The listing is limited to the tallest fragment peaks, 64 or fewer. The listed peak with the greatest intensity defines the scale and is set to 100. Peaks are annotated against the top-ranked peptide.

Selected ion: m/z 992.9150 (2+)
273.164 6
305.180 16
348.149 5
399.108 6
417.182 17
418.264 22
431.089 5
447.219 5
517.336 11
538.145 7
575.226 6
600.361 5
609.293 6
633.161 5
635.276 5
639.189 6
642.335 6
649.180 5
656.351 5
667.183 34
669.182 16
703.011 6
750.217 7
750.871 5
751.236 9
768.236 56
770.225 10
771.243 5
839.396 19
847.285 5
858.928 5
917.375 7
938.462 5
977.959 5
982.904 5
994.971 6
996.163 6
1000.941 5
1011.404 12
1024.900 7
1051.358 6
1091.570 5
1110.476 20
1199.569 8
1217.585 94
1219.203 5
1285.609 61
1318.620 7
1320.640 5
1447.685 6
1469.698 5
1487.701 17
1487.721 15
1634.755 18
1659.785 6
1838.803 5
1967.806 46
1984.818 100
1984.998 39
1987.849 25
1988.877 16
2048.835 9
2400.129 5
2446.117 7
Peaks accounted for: {"305.180": "y3 +TGK", "418.264": "y4 +L", "517.336": "y5 +V", "1217.585": "y11", "609.293": "y11^2", "1318.620": "y12 +T", "1447.685": "y13 +E", "538.145": "b3 +C[Cysteinyl]EW", "667.183": "b4 +E", "768.236": "b5 +T", "1051.358": "b8 +PEG", "1199.569": "y11-18", "649.180": "b4-18", "750.217": "b5-18", "847.285": "b6-18", "639.189": "a4", "1984.818": "p"}
Potential peptides:
1) C[Cysteinyl]EWETPEGC[Carbamidomethyl]EQVLTGK [low]

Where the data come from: The sample comes from Homo sapiens. Proteolytic enzyme: trypsin. Instrument = timsTOF Pro. Fragment peaks have been charge-reduced to 1+ wherever their charge could be determined.